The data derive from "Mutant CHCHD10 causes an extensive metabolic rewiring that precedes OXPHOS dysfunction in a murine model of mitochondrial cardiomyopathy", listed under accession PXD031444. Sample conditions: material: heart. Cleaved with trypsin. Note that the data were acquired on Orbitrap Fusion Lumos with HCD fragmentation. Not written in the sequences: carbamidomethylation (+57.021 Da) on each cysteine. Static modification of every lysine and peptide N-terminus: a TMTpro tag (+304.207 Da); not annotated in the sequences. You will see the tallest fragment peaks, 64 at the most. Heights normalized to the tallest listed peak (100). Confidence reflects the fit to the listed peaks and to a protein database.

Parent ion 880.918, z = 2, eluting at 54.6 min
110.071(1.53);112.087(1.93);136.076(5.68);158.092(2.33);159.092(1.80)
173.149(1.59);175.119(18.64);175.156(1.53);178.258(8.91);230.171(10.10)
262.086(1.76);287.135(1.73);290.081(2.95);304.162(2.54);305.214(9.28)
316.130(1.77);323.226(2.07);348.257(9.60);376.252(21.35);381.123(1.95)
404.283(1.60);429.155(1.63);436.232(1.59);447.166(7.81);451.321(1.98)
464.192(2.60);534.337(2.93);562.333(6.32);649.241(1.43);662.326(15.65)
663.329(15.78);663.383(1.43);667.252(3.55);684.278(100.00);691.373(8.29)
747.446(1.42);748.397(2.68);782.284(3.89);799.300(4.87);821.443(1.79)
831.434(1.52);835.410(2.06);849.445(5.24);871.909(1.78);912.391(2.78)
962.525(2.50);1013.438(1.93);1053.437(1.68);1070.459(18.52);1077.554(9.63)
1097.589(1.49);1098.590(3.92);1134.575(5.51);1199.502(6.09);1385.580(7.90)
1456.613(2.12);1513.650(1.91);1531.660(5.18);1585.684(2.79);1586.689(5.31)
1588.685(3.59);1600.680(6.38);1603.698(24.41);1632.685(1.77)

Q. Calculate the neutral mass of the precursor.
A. Taking the proton mass 1.00728 off the m/z and then multiplying by 2 gives 1759.821 Da.

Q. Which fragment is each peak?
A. y1 +R 175.119, y2 +E 304.162, y3 +C 464.192, y5 +GY 684.278, y6 +D 799.300, y7 +L 912.391, y8 +T 1013.438, y9 +G 1070.459, y10 +E 1199.502, y11 +W 1385.580, b1 +A 376.252, b2 +W 562.333, b3 +E 691.373, b4 +G 748.397, b5 +T 849.445, b6 +L 962.525, b7 +D 1077.554, b8 +G 1134.575, y1-NH3 158.092, y2-NH3 287.135, y3-NH3 447.166, y5-NH3 667.252, y6-NH3 782.284, y9-NH3 1053.437, b5-H2O 831.434, a1 348.257, a2 534.337, a3 663.383, a5 821.443, parent-H2O(2+) 871.909, int(CE-CO) 262.086, int(CE) 290.081, int(WE) 316.130, int(GYC) 381.123, R-NH3 immonium 112.087, Y immonium 136.076, W immonium 159.092, cleaved tag 305.214

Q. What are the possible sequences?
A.
#1 AWEGTLDGYCER: very high, 99%